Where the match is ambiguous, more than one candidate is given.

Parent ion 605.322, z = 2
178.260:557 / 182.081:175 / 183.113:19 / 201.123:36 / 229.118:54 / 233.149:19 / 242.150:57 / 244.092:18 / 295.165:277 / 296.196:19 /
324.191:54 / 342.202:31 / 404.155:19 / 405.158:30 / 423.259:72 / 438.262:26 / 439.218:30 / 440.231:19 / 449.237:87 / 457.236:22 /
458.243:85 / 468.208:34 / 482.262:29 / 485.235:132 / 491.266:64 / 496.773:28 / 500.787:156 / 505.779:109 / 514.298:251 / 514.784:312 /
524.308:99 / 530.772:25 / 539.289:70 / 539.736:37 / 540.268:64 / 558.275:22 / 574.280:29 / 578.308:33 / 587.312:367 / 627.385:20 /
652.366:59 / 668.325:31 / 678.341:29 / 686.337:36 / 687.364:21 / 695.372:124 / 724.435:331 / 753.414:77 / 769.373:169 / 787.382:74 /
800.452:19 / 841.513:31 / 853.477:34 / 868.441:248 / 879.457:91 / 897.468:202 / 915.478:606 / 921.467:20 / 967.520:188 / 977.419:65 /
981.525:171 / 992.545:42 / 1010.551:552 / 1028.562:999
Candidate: EVIDTQTKLY
Conf.: 99%
Elemental formula: C54H88N12O19
Cleavages seen: 8 of 9
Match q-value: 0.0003
Protein's organism: Homo sapiens
Neutral mass: 1208.629 Da
What each peak is: 182.08 [y1], 201.12 [a2], 229.12 [b2], 295.17 [y2], 324.19 [b3-H2O], 342.20 [b3], 423.26 [y3], 439.22 [b4-H2O], 449.24 [b8-H2O^2], 458.24 [b8^2], 482.26 [y8-H2O^2], 491.27 [y8^2], 505.78 [b9-H2O^2], 514.78 [b9^2], 524.31 [y4], 540.27 [b5-H2O], 558.28 [b5], 652.37 [y5], 668.33 [b6-H2O], 686.34 [b6], 753.41 [y6], 769.37 [b7-H2O], 787.38 [b7], 868.44 [y7], 897.47 [b8-H2O], 915.48 [b8], 981.53 [y8], 1010.55 [b9-H2O], 1028.56 [b9]
Looks chimeric with: LQNEPLPERL/2 at m/z 604.84, with 242.15 [b2], 485.24 [b4], 514.30 [y4], 627.39 [y5], 695.37 [b6], 724.44 [y6], 853.48 [y7], 921.47 [b8], 967.52 [y8]

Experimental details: This one is from Homo sapiens. Experimental condition: material: brain tumor tissue; clinical group: medulloblastoma; extract: HLA class I immunoprecipitation (W6/32). Take into account that no protease digestion was applied to these peptides. Which instrument and fragmentation? Orbitrap Fusion Lumos and CID.